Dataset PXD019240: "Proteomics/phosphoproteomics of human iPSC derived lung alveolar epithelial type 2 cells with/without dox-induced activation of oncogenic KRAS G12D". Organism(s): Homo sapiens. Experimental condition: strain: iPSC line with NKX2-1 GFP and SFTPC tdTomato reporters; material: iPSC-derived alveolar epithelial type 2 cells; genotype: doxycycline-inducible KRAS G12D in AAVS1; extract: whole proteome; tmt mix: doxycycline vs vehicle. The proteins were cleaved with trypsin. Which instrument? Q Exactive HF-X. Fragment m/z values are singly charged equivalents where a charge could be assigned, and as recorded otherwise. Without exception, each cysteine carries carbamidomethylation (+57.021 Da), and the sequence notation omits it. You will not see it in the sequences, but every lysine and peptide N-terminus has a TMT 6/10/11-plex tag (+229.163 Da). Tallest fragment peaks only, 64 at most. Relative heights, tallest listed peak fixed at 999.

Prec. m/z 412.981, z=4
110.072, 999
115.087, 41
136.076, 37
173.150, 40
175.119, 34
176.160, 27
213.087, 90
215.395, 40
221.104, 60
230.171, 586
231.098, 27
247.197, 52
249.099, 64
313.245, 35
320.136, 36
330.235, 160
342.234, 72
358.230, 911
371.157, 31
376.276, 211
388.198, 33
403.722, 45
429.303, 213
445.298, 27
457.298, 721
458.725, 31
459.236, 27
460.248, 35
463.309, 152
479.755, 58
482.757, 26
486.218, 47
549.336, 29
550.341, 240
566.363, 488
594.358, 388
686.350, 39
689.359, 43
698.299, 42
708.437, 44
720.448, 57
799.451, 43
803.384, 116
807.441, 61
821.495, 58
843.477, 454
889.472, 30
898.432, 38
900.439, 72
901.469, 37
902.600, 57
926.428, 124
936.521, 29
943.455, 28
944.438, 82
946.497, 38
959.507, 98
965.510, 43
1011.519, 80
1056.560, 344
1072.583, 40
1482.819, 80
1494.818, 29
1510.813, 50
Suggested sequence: QVHPDTGISSK with a sodium ion in place of a proton (+21.982 Da); the site is not settled (90%)
Measured neutral mass: 1647.895 Da
Ion assignments:
110.072, 999 (H immonium)
115.087, 41 (unknown)
136.076, 37 (unknown)
173.150, 40 (unknown)
175.119, 34 (unknown)
176.160, 27 (unknown)
213.087, 90 (unknown)
215.395, 40 (unknown)
221.104, 60 (unknown)
230.171, 586 (intact tag)
231.098, 27 (unknown)
247.197, 52 (unknown)
249.099, 64 (unknown)
313.245, 35 (unknown)
320.136, 36 (unknown)
330.235, 160 (a1)
342.234, 72 (unknown)
358.230, 911 (b1)
371.157, 31 (unknown)
376.276, 211 (y1)
388.198, 33 (unknown)
403.722, 45 (unknown)
429.303, 213 (a2)
445.298, 27 (y2-H2O)
457.298, 721 (b2)
458.725, 31 (unknown)
459.236, 27 (unknown)
460.248, 35 (unknown)
463.309, 152 (y2)
479.755, 58 (y7++)
482.757, 26 (unknown)
486.218, 47 (unknown)
549.336, 29 (unknown)
550.341, 240 (y3)
566.363, 488 (a3)
594.358, 388 (b3)
686.350, 39 (unknown)
689.359, 43 (unknown)
698.299, 42 (unknown)
708.437, 44 (unknown)
720.448, 57 (y5)
799.451, 43 (unknown)
803.384, 116 (unknown)
807.441, 61 (unknown)
821.495, 58 (y6)
843.477, 454 (unknown)
889.472, 30 (unknown)
898.432, 38 (unknown)
900.439, 72 (unknown)
901.469, 37 (unknown)
902.600, 57 (unknown)
926.428, 124 (unknown)
936.521, 29 (unknown)
943.455, 28 (unknown)
944.438, 82 (unknown)
946.497, 38 (unknown)
959.507, 98 (unknown)
965.510, 43 (unknown)
1011.519, 80 (unknown)
1056.560, 344 (unknown)
1072.583, 40 (unknown)
1482.819, 80 (unknown)
1494.818, 29 (unknown)
1510.813, 50 (unknown)